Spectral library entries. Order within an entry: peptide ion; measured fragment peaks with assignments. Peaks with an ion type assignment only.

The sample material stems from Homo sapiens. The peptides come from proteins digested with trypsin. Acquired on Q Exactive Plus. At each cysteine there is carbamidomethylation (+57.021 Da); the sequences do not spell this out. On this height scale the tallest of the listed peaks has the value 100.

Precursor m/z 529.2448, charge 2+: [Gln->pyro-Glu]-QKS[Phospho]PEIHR
158.092,2 [y1-NH3]
175.118,28 [y1]
222.123,13 [b2-H2O]
227.102,2 [PE internal]
240.134,27 [b2]
251.149,2 [IH internal]
309.155,21 [b3-H3PO4]
312.177,18 [y2]
326.181,16 [y5²⁺]
360.692,100 [y6-H3PO4²⁺]
407.131,4 [b3]
425.260,32 [y3]
480.256,36 [precursor-H3PO4²⁺]
536.294,5 [y4-H2O]
554.301,10 [y4]
648.332,4 [b6-H3PO4]
651.355,60 [y5]
720.376,33 [y6-H3PO4]
785.398,5 [b7-H3PO4]
Posterior probability: 99%

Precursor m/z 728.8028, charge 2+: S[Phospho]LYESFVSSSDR
120.080,9 [Imm-F]
136.075,33 [Imm-Y]
175.118,29 [y1]
183.112,14 [b2-H3PO4]
235.107,2 [SF internal]
253.094,11 [a2]
265.117,7 [YE-CO internal]
281.089,4 [b2]
290.145,2 [y2]
293.110,16 [YE internal]
346.175,82 [b3-H3PO4]
360.154,2 [y3-NH3]
380.145,2 [YES internal]
444.151,15 [b3]
464.209,13 [y4]
475.218,15 [b4-H3PO4]
551.240,50 [y5]
650.310,48 [y6]
679.816,13 [precursor-H3PO4²⁺]
797.374,30 [y7]
884.407,82 [y8]
995.432,23 [y9-H2O]
1013.452,100 [y9]
1176.511,29 [y10]
Posterior probability: 99%

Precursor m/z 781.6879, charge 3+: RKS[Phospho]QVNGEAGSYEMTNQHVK
129.102,57 [y1-H2O]
130.084,12 [y1-NH3]
147.112,16 [y1]
216.097,4 [AGS internal]
246.181,7 [y2]
258.109,6 [GEA internal]
285.203,19 [b2]
301.114,9 [NGE internal]
354.226,7 [b3-H3PO4]
383.237,37 [y3]
425.698,6 [b7²⁺]
441.232,8 [b8-H3PO4²⁺]
476.748,8 [b9-H3PO4²⁺]
481.216,8 [b8-H2O²⁺]
484.734,10 [y8-H2O²⁺]
588.758,10 [b11-H2O²⁺]
625.339,36 [y5]
726.391,54 [y6]
857.427,100 [y7]
968.456,25 [y8-H2O]
986.471,90 [y8]
1149.535,45 [y9]
1293.588,43 [y11]
Posterior probability: 99%

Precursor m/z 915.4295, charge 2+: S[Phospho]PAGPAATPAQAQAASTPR
155.081,1 [GP internal]
167.081,1 [b2-H3PO4]
169.096,2 [PA internal]
226.117,6 [PAG internal]
238.118,19 [b3-H3PO4]
240.134,3 [PAA internal]
272.171,7 [y2]
295.139,8 [b4-H3PO4]
297.155,5 [PAQ internal]
318.084,2 [b3-H2O]
336.093,3 [b3]
341.180,2 [PAAT internal]
398.202,6 [TPAQ internal]
460.250,4 [y4]
463.228,10 [b6-H3PO4]
534.267,11 [b7-H3PO4]
549.289,8 [y11²⁺]
738.882,10 [y16-H2O²⁺]
866.438,13 [precursor-H3PO4²⁺]
1097.567,100 [y11]
1198.615,36 [y12]
1269.651,16 [y13]
1494.768,16 [y16]
Posterior probability: 99%

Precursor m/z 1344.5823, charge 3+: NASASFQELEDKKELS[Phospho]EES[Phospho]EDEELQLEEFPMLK
120.081,10 [Imm-F]
129.102,12 [y1-H2O]
130.084,4 [y1-NH3]
147.113,11 [y1]
158.092,13 [a2]
169.059,4 [b2-NH3]
186.085,27 [b2]
201.103,8 [PM-CO internal]
229.100,18 [PM internal]
255.107,15 [b3-H2O]
260.196,15 [y2]
273.119,6 [b3]
276.133,4 [FQ internal]
326.142,10 [b4-H2O]
342.183,14 [PML internal]
391.235,7 [y3]
414.158,4 [b5-NH3]
488.289,100 [y4]
560.245,6 [b6-H2O]
635.357,34 [y5]
764.398,23 [y6]
835.366,7 [b8]
893.443,30 [y7]
1006.527,34 [y8]
1009.474,19 [b18-H3PO4²⁺]
1134.581,24 [y9]
1192.516,10 [b11]
1247.669,27 [y10]
1376.706,18 [y11]
1505.744,24 [y12]
Posterior probability: 98%